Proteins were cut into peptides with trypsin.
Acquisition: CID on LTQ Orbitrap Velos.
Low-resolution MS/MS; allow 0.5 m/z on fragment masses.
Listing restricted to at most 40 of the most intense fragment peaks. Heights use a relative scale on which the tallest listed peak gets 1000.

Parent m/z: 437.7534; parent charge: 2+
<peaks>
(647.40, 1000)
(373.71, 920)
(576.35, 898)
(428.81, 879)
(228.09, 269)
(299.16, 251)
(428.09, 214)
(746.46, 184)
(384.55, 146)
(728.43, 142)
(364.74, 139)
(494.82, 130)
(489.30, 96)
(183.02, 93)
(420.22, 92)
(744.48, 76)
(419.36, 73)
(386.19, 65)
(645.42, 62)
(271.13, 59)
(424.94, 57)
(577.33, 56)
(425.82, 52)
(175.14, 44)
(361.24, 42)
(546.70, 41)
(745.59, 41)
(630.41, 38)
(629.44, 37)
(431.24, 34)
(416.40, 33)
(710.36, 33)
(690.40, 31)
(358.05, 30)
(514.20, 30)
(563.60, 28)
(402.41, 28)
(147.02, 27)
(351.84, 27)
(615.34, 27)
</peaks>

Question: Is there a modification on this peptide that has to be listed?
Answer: No, nothing to report.

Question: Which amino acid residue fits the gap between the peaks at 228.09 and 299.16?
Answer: Observed 71.07, residue mass 71.04, matched to alanine (A).

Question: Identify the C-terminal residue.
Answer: It is lysine (K).

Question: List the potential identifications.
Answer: GAVASQTLK
Est. probability: 99%

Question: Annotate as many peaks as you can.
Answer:
y1 147.02
b3 228.09
b4 299.16
y3 361.24
y7-H2O 2+ 364.74
y7 2+ 373.71
b5 386.19
precursor-H2O 2+ 428.81
y4 489.30
b6 514.20
y5 576.35
y5 isotope 577.33
b7 615.34
y6-H2O 629.44
y6-NH3 630.41
y6 647.40
b8-H2O 710.36
b8 728.43
y7 746.46

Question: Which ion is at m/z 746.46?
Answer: The peak at m/z 746.46 is assigned to y7, which represents the last 7 residues (VASQTLK), charge 1+.